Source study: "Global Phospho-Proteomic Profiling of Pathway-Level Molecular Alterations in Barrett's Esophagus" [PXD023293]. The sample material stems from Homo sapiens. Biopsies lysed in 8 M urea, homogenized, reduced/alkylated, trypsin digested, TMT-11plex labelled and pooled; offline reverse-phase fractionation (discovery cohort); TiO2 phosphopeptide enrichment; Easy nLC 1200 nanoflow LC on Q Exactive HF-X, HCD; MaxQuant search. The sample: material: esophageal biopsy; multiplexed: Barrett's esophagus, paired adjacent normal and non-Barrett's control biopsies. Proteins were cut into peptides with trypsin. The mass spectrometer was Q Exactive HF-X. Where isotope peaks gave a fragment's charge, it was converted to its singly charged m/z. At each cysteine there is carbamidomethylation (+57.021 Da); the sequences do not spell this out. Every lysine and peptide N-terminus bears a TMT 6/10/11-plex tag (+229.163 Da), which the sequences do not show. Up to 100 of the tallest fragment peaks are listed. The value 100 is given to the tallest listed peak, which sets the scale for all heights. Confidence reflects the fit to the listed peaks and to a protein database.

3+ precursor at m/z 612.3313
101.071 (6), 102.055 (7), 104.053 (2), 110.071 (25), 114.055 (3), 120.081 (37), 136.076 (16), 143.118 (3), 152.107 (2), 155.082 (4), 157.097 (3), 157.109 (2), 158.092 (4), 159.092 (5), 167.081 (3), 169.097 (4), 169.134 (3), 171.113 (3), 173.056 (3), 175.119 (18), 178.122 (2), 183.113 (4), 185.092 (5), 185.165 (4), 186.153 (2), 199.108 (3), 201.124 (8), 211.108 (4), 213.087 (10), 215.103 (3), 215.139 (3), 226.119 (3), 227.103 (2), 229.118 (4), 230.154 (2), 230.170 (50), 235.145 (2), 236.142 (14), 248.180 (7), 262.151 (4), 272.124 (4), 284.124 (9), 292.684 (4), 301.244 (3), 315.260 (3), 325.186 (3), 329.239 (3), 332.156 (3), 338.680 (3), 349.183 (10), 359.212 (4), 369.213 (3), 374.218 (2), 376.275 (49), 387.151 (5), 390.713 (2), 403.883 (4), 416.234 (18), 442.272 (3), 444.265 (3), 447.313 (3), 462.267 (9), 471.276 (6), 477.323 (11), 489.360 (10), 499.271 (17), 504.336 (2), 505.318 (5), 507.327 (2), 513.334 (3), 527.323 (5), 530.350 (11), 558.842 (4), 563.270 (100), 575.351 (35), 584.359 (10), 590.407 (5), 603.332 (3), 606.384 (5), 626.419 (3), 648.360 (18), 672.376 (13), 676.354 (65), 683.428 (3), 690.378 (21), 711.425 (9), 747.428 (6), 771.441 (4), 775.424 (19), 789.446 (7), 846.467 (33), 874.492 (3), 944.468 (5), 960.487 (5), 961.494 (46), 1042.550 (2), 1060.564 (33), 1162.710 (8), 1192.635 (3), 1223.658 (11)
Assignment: EGM[Oxidation]LVVN[Deamidated]GVDLLSSR 99%
Modifications: oxidation on M3 and deamidation on N7
Molecular formula: C75[13C]4H136N19[15N]O27S
Theoretical neutral mass: 1833.9709 Da
Mass error: +0.6 ppm
Intensity explained: 59%
Bonds covered: 14 of 14
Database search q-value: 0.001
Stretches of unproven order: none
Explained peaks: 102.06 [immonium E], 104.05 [immonium M], 157.10 [int GV], 157.11 [y1-H2O], 158.09 [y1-NH3], 173.06 [int N[Deamidated]G], 175.12 [y1], 183.11 [int LS-H2O], 201.12 [int LS], 215.10 [int VN[Deamidated]], 229.12 [int DL], 230.17 [tag ion], 262.15 [y2], 272.12 [int VN[Deamidated]G], 332.16 [y3-NH3], 349.18 [y3], 359.21 [b1], 387.15 [int N[Deamidated]GVD], 416.23 [b2], 462.27 [y4], 499.27 [b3-CH4SO], 563.27 [b3], 575.35 [y5], 648.36 [a4], 676.35 [b4], 690.38 [y6], 711.43 [b5-CH4SO], 747.43 [a5], 771.44 [y7-H2O], 775.42 [b5], 789.45 [y7], 846.47 [y8], 874.49 [b6], 944.47 [y9-NH3], 961.49 [y9], 1042.55 [y10-H2O], 1060.56 [y10]